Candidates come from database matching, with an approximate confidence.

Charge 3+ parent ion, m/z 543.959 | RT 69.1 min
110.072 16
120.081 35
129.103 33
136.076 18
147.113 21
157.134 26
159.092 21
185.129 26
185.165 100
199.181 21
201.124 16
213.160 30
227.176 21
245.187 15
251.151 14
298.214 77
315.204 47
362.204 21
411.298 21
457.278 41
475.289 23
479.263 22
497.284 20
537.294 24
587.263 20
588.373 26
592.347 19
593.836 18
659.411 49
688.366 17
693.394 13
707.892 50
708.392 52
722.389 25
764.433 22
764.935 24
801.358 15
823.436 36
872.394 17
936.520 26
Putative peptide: QNC[Carbamidomethyl]IAVDAVALITNK
P(correct): 0.99
PTMs: carbamidomethylation on C3; Chemical formula: C69H120N20O23S; Calculated mass: 1628.8556 Da; Backbone bonds with an ion: 8 of 14; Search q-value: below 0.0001; Order taken from the database: Q1-A5, V6-D7, T13-N14
Marked peaks: 147.113 is y_1; 362.204 is y_3; 475.289 is y_4; 588.373 is y_5; 659.411 is y_6; 587.263 is b_5; 801.358 is b_7; 872.394 is b_8; 129.103 is y_1-H2O; 457.278 is y_4-H2O; 298.214 is int(ALI)

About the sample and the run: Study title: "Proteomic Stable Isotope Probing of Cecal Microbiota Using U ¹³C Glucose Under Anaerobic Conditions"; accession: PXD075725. The sample: organism: mouse cecal microbiota; treatment: 100% U-13C glucose labelling; medium: deoxygenated M9 medium with 0.3 g/L sodium thioglycolate; setting: anaerobic incubation. Proteolytic enzyme: trypsin. Data were collected with HCD fragmentation on Orbitrap Fusion Lumos.